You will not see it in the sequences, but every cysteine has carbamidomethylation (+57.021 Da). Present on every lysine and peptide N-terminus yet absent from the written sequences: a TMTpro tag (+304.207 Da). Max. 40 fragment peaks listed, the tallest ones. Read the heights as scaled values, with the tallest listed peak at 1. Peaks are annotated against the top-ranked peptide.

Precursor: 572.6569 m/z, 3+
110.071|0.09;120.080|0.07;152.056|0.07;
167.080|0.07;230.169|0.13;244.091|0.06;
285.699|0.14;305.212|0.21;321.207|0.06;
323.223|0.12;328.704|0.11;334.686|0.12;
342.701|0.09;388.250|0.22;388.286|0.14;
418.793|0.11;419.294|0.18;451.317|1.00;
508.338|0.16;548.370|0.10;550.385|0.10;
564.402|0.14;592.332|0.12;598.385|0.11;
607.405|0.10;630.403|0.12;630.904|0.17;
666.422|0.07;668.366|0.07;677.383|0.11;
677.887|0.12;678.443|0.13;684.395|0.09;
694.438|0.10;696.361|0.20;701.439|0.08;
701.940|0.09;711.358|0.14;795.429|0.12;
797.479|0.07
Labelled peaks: 451.317: y(1), 305.212: whole tag, 696.361: b(3), 564.402: y(2), 678.443: y(3), 795.429: b(4), 598.385: b(3)-98, 668.366: a(3)
Peptide: T[+79.9663]PLVNENLK - 0.99
Modifications: phosphorylation on T1; Monoisotopic mass: 1714.9516 Da; Precursor mass error: -1.6 ppm; Matched intensity: 36%; Bond coverage: 5 of 8; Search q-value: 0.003; Precursor neutral mass: 1714.949 Da

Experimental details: The sample: fraction: 1. enzyme=trypsin. Spectra were acquired by HCD fragmentation.